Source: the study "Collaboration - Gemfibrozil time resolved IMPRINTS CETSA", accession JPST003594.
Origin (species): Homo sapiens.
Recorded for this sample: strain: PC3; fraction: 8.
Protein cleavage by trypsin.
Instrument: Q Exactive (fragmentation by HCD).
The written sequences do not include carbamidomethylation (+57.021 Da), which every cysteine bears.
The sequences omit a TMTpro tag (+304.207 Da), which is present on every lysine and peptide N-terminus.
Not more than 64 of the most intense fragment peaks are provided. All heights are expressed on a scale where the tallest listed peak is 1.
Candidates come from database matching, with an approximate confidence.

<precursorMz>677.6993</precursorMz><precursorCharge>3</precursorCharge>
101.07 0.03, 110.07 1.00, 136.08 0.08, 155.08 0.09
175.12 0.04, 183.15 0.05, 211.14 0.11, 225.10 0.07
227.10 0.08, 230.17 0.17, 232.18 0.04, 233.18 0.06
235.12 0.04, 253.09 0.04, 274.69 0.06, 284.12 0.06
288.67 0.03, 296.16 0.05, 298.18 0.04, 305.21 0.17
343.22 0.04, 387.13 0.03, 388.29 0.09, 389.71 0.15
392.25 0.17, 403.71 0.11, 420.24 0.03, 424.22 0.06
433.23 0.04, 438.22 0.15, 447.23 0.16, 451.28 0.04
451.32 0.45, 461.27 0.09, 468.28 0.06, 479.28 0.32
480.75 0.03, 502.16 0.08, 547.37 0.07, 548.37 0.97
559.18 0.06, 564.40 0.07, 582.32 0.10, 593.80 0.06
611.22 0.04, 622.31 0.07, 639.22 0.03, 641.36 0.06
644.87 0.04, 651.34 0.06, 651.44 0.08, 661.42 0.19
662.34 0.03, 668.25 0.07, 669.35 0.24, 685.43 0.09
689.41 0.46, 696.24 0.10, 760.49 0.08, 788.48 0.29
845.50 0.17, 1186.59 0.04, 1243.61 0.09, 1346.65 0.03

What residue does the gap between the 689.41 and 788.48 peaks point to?
Here the gap is 99.07, a match for valine (V) with its residue mass of 99.07.

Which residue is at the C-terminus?
K, lysine.

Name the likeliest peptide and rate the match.
SSPLVGPECDHPK
Probability: 0.99

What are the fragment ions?
451.32 y1
548.37 y2
274.69 y2²⁺
685.43 y3
343.22 y3²⁺
480.75 y5²⁺
1186.59 y7
593.80 y7²⁺
1243.61 y8
622.31 y8²⁺
392.25 b1
479.28 b2
689.41 b4
788.48 b5
845.50 b6
1346.65 b10
461.27 b2-H2O
451.28 a2
661.42 a4
760.49 a5
155.08 GP internal
183.15 PL-CO internal
211.14 PL internal
225.10 DH-CO internal
227.10 PE internal
235.12 HP internal
253.09 DH internal
284.12 GPE internal
298.18 SPL internal
387.13 PEC internal
502.16 PECD internal
639.22 PECDH internal
110.07 immonium H
305.21 whole tag